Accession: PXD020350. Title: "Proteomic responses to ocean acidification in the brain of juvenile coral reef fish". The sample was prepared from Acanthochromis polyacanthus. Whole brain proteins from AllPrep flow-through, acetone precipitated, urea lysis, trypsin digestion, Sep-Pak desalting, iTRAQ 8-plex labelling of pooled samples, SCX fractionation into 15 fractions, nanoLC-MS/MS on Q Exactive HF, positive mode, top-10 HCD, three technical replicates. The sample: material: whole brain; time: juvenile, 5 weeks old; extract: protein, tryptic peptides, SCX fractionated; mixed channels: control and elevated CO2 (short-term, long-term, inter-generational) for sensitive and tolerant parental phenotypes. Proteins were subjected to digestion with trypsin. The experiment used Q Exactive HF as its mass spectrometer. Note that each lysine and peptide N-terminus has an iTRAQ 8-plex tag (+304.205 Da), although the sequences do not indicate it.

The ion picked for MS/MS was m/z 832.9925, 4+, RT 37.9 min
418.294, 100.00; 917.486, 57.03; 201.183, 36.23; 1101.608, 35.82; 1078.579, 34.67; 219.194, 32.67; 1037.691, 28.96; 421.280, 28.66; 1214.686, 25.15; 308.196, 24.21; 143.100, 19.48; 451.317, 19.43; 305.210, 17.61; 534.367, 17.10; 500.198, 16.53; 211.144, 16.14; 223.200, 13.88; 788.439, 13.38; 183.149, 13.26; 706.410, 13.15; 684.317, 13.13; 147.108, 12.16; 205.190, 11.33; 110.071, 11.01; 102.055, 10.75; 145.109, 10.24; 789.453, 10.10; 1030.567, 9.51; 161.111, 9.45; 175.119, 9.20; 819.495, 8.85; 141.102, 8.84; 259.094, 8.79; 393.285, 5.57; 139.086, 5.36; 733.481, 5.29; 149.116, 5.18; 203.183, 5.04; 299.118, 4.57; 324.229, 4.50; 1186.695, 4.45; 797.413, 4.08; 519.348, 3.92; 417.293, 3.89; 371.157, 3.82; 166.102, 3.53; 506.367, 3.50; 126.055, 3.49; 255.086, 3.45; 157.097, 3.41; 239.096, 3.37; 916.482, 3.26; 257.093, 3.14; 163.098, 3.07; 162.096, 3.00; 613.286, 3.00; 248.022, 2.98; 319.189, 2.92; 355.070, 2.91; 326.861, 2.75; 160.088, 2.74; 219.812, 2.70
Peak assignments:
y1: 451.317
y4: 1037.691
y4++: 519.348
b1: 418.294
b5: 788.439
b6: 917.486
b7: 1030.567
b8: 1101.608
b9: 1214.686
a9: 1186.695
internal LPP: 308.196
internal PII: 324.229
internal PSGE: 371.157
internal LPPI: 421.280
internal PSGEE: 500.198
internal PPIIL: 534.367
Imm-E: 102.055
tag ion: 305.210
Best candidate: LPSGEEIALPPIILGDLGSDPGKK
How sure: 90%
Modified residues: only the fixed ones
Chemical formula: C130[13C]21H254N35[15N]3O44
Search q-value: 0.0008
Organism: Acanthochromis polyacanthus